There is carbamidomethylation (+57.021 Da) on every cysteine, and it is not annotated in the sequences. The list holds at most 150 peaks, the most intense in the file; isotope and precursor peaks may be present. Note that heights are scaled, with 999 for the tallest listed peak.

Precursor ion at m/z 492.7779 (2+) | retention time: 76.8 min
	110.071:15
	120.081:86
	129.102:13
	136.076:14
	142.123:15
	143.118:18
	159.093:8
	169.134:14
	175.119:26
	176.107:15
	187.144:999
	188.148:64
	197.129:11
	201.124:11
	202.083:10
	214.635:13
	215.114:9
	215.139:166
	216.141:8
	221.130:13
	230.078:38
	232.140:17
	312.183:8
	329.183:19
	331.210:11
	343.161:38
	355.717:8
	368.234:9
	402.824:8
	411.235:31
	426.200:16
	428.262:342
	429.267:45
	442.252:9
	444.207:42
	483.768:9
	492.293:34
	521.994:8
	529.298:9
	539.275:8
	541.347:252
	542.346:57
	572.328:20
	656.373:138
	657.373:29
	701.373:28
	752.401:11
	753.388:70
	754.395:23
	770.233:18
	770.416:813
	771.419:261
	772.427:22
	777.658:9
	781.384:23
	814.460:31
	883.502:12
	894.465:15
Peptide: TINDLPVGR 0.75; else TLNDLPVGR 0.25
Neutral mass: 983.541 Da
Labelled peaks, assuming the first: y1 175.12, a2 187.14, a2 isotope 188.15, b2-H2O 197.13, internal ND-CO 202.08, y4^2 214.64, y2-NH3 215.11, b2 215.14, b2 isotope 216.14, internal ND 230.08, y2 232.14, b3 329.18, y3 331.21, internal IND 343.16, y4-NH3 411.24, b4-H2O 426.20, y4 428.26, y4 isotope 429.27, y8^2 442.25, b4 444.21, prec-H2O^2 483.77, y5 541.35, y5 isotope 542.35, y6 656.37, y6 isotope 657.37, y7-H2O 752.40, y7-NH3 753.39, y7-NH3 isotope 754.40, y7 770.42, y7 isotope 771.42, y7 2nd isotope 772.43, y8 883.50

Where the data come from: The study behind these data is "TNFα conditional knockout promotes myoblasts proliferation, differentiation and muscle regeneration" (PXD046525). The material is from Mus musculus. The study asks how loss of TNFα in muscle affects myoblast differentiation and which proteins in the TNFα pathway change. Primary myoblasts from floxed control and TNFα conditional knockout mice were differentiated for 2 days, and their nuclear and cytoplasmic proteins were profiled separately. Experimental condition: material: primary myoblasts; genotype: floxed control (Tnf flox); time: 2 days differentiation; extract: cytoplasmic protein fraction. enzyme=trypsin. Which instrument and fragmentation? Orbitrap Exploris 480 and HCD.